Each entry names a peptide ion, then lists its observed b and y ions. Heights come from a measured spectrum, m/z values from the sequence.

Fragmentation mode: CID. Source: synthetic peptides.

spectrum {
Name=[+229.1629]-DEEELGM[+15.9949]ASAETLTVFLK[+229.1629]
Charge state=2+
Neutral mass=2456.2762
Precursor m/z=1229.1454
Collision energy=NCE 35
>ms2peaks
1968.931; 0.03 "b16" | 1855.008; 0.10 "y15" | 1821.863; 0.09 "b15" | 1725.966; 0.35 "y14" | 1722.794; 0.06 "b14" | 1621.746; 0.22 "b13" |
1612.882; 0.14 "y13" | 1555.860; 0.14 "y12" | 1508.662; 0.06 "b12" | 1408.825; 0.40 "y11" | 1407.615; 0.15 "b11" | 1337.788; 0.84 "y10" |
1278.572; 0.11 "b10" | 1250.756; 0.26 "y9" | 1207.535; 0.11 "b9" | 1179.719; 0.65 "y8" | 1120.503; 0.61 "b8" | 1057.050; 0.38 "y17^2" |
1050.676; 0.49 "y7" | 1049.466; 0.37 "b7" | 992.529; 0.03 "y16^2" | 949.628; 0.33 "y6" | 902.430; 0.53 "b6" | 845.409; 0.72 "b5" |
836.544; 0.32 "y5" | 806.945; 0.02 "y13^2" | 778.434; 0.01 "y12^2" | 735.497; 0.20 "y4" | 732.325; 0.85 "b4" | 704.916; 0.12 "y11^2" |
636.428; 1.00 "y3" | 603.282; 0.22 "b3" | 489.360; 0.31 "y2" | 474.240; 0.11 "b2" | 376.276; 0.38 "y1" | 345.197; 0.02 "b1"
}

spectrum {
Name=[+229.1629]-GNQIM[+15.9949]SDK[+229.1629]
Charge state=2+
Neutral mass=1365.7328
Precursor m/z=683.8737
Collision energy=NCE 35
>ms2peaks
991.472; 0.60 "b7" | 642.377; 0.40 "b4" | 376.276; 1.00 "y1"
}

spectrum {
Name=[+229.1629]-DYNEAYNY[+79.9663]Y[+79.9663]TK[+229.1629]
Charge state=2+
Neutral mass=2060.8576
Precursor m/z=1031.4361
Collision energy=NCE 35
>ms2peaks
1717.675; 0.41 "y10" | 1686.596; 0.06 "b10" | 1585.549; 0.08 "b9" | 1554.612; 0.13 "y9" | 1440.569; 0.05 "y8" | 1342.519; 0.23 "b8" |
1311.526; 0.68 "y7" | 1240.489; 0.65 "y6" | 1099.489; 0.26 "b7" | 1077.426; 0.38 "y5" | 985.446; 0.57 "b6" | 963.383; 0.28 "y4" |
859.341; 0.04 "y10^2" | 822.383; 0.83 "b5" | 751.346; 1.00 "b4" | 720.788; 0.04 "y8^2" | 720.353; 0.20 "y3" | 656.267; 0.02 "y7^2" |
622.303; 0.47 "b3" | 539.216; 0.01 "y5^2" | 508.260; 0.24 "b2" | 477.323; 0.13 "y2" | 376.276; 0.25 "y1" | 345.197; 0.39 "b1"
}

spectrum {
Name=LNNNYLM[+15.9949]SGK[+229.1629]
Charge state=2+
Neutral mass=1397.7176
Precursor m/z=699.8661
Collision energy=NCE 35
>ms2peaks
1171.598; 0.03 "y8" | 1057.555; 0.12 "y7" | 1023.456; 0.02 "b9" | 966.435; 0.03 "b8" | 943.512; 0.24 "y6" | 879.403; 0.09 "b7" |
780.449; 0.78 "y5" | 732.367; 0.09 "b6" | 667.365; 1.00 "y4" | 643.324; 0.10 "y9^2" | 619.283; 0.24 "b5" | 586.303; 0.23 "y8^2" |
529.281; 0.04 "y7^2" | 520.329; 0.69 "y3" | 472.260; 0.04 "y6^2" | 456.220; 0.06 "b4" | 433.297; 0.31 "y2" | 390.728; 0.02 "y5^2" |
376.276; 0.14 "y1" | 342.177; 0.02 "b3" | 228.134; 0.02 "b2"
}

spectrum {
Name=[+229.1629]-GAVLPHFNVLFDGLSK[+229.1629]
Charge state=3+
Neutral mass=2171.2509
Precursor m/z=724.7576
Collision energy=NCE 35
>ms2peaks
1368.772; 0.01 "y10" | 1221.704; 0.06 "y9" | 1107.661; 0.06 "y8" | 1008.593; 0.60 "y7" | 951.561; 0.03 "b7" | 943.541; 0.02 "y15^2" |
898.998; 0.21 "b15^2" | 895.509; 0.47 "y6" | 858.488; 0.07 "y13^2" | 855.482; 0.41 "b14^2" | 804.493; 0.11 "b6" | 801.946; 0.06 "y12^2" |
798.940; 0.37 "b13^2" | 770.430; 0.36 "b12^2" | 753.419; 0.02 "y11^2" | 748.440; 0.41 "y5" | 712.916; 0.49 "b11^2" | 684.890; 0.07 "y10^2" |
667.434; 0.14 "b5" | 639.382; 1.00 "b10^2" | 633.413; 0.35 "y4" | 611.356; 0.48 "y9^2" | 582.840; 0.98 "b9^2" | 576.392; 0.28 "y3" |
570.381; 0.18 "b4" | 554.334; 0.03 "y8^2" | 533.306; 0.39 "b8^2" | 476.284; 0.13 "b7^2" | 463.308; 0.34 "y2" | 457.297; 0.09 "b3" |
448.258; 0.04 "y6^2" | 402.750; 0.17 "b6^2" | 376.276; 0.35 "y1" | 358.229; 0.02 "b2" | 317.210; 0.06 "y4^2" | 288.700; 0.02 "y3^2" |
287.192; 0.02 "b1" | 232.158; 0.07 "y2^2"
}

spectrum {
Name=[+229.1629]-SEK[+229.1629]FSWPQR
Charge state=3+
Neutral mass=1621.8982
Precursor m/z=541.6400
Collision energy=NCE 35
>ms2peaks
1223.682; 0.04 "b6" | 1037.603; 0.04 "b5" | 820.410; 0.07 "y6" | 724.901; 1.00 "b8^2" | 673.342; 0.11 "y5" | 660.871; 0.05 "b7^2" |
653.859; 0.12 "y8^2" | 612.345; 0.91 "b6^2" | 589.338; 0.28 "y7^2" | 586.310; 0.11 "y4" | 519.305; 0.84 "b5^2" | 475.789; 0.23 "b4^2" |
446.245; 0.14 "b2" | 402.255; 0.16 "b3^2" | 400.230; 0.18 "y3" | 317.202; 0.05 "b1" | 175.119; 0.19 "y1"
}

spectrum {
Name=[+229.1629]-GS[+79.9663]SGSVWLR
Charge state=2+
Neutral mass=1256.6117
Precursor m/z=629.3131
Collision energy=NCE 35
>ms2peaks
1083.507; 0.07 "b8" | 971.435; 0.03 "y8" | 970.423; 0.05 "b7" | 804.436; 0.17 "y7" | 784.344; 0.04 "b6" | 717.404; 0.04 "y6" |
685.276; 0.05 "b5" | 660.383; 0.04 "y5" | 598.244; 1.00 "b4" | 573.351; 0.13 "y4" | 541.222; 0.04 "b3" | 486.221; 0.03 "y8^2" |
474.282; 0.11 "y3" | 454.190; 0.05 "b2" | 402.722; 0.01 "y7^2" | 359.206; 0.04 "y6^2" | 330.695; 0.01 "y5^2" | 288.203; 0.05 "y2" |
287.192; 0.04 "b1"
}

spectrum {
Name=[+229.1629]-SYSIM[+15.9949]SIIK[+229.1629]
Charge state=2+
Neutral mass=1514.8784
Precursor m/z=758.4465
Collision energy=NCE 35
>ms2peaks
1140.617; 0.50 "b8" | 1027.533; 0.50 "b7" | 836.511; 0.25 "y5" | 827.417; 0.25 "b5" | 689.476; 0.50 "y4" | 680.382; 0.75 "b4" |
602.444; 0.50 "y3" | 567.298; 0.50 "b3" | 489.360; 1.00 "y2" | 480.266; 0.25 "b2" | 376.276; 1.00 "y1"
}

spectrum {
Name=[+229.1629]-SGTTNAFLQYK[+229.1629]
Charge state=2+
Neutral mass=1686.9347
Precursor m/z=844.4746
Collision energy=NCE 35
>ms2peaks
1371.747; 0.27 "y10" | 1314.725; 0.13 "y9" | 1312.673; 0.37 "b10" | 1213.678; 0.33 "y8" | 1149.610; 0.87 "b9" | 1112.630; 0.39 "y7" |
1021.552; 0.80 "b8" | 998.587; 0.50 "y6" | 927.550; 0.78 "y5" | 908.468; 1.00 "b7" | 780.482; 0.83 "y4" | 761.399; 0.74 "b6" |
690.362; 0.64 "b5" | 667.398; 0.79 "y3" | 576.319; 0.17 "b4" | 539.339; 0.96 "y2" | 475.271; 0.21 "b3" | 376.276; 0.53 "y1" |
374.224; 0.10 "b2" | 317.202; 0.12 "b1"
}

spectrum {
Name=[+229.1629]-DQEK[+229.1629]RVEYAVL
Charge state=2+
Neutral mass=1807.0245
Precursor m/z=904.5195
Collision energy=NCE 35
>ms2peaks
1463.842; 0.08 "y10" | 1335.783; 0.02 "y9" | 1206.741; 0.15 "y8" | 959.556; 0.03 "b4" | 849.483; 0.03 "y7" | 838.972; 0.85 "b10^2" |
789.438; 1.00 "b9^2" | 753.919; 0.30 "b8^2" | 732.425; 0.79 "y10^2" | 672.388; 0.31 "b7^2" | 607.867; 0.05 "b6^2" | 603.874; 0.23 "y8^2" |
602.298; 0.12 "b3" | 594.313; 0.03 "y5" | 558.332; 0.05 "b5^2" | 473.256; 0.02 "b2" | 345.197; 0.10 "b1"
}

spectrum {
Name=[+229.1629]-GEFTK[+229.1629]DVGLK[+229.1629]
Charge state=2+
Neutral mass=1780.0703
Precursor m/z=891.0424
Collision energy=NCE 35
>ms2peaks
1405.809; 0.13 "b9" | 1365.851; 0.06 "y8" | 1292.725; 0.08 "b8" | 1235.704; 0.13 "b7" | 1218.782; 0.06 "y7" | 1136.635; 1.00 "b6" |
1117.734; 0.07 "y6" | 1021.608; 0.08 "b5" | 760.477; 0.13 "y5" | 747.950; 0.05 "y9^2" | 703.408; 0.07 "b9^2" | 683.429; 0.19 "y8^2" |
664.350; 0.03 "b4" | 646.866; 0.25 "b8^2" | 645.450; 0.83 "y4" | 618.355; 0.03 "b7^2" | 609.895; 0.04 "y7^2" | 568.821; 0.21 "b6^2" |
563.303; 0.04 "b3" | 559.371; 0.03 "y6^2" | 546.381; 0.19 "y3" | 511.308; 0.02 "b5^2" | 489.360; 0.07 "y2" | 416.234; 0.08 "b2" |
376.276; 0.18 "y1" | 287.192; 0.01 "b1"
}